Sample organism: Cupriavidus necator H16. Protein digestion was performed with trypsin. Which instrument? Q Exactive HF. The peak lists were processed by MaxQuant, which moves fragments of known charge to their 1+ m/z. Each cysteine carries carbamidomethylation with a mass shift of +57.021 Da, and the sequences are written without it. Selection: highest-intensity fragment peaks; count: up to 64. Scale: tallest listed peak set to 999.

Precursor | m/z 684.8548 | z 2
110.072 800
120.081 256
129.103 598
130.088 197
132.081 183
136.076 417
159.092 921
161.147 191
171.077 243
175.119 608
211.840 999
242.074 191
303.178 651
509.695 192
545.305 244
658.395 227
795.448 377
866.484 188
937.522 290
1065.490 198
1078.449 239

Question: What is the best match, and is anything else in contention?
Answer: TSGWAAHIIEQR 0.99

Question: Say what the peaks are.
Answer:
159.092 → imm W
110.072 → imm H
303.178 → y2
175.119 → y1
795.448 → y6
937.522 → y8
545.305 → y4
171.077 → b2-H2O
658.395 → y5
866.484 → y7